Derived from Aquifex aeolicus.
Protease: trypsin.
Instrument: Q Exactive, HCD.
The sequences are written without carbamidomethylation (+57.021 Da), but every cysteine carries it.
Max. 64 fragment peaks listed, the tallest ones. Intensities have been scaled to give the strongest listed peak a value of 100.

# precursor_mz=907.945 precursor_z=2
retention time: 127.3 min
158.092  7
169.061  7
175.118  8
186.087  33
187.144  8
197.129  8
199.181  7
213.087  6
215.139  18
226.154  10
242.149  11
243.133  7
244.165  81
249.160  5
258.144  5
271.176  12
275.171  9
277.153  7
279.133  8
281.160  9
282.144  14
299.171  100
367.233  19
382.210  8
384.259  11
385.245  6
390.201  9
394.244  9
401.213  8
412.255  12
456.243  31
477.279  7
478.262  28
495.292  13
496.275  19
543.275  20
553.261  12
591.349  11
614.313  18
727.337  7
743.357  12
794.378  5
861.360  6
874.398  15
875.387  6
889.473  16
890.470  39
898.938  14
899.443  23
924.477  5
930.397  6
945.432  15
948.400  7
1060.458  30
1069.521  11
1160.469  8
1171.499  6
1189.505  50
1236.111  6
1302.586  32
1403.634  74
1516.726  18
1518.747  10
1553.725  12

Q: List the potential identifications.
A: QGLITLEDAMEASPDPK (confidence 99%)

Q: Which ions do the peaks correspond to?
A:
- 299.171: b3+
- 244.165: y2+
- 1403.634: y13+
- 1189.505: y11+
- 186.087: b2+
- 1302.586: y12+
- 456.243: y4+
- 1060.458: y10+
- 899.443: prec-H2O++ isotope
- 543.275: y5+
- 496.275: b5-NH3+
- 215.139: int IT
- 1516.726: y14+
- 614.313: y6+
- 945.432: y9+
- 874.398: y8+
- 282.144: b3-NH3+
- 898.938: prec-H2O++
- 495.292: b5-H2O+
- 412.255: b4+
- 743.357: y7+
- 271.176: a3+
- 1553.725: b15-H2O+
- 384.259: a4+
- 226.154: y2-H2O+
- 394.244: b4-H2O+
- 281.160: b3-H2O+
- 187.144: int IT-CO
- 197.129: int IT-H2O
- 243.133: int LE
- 158.092: a2+
- 169.061: b2-NH3+
- 1171.499: y11-H2O+
- 213.087: int PD
- 385.245: int GLIT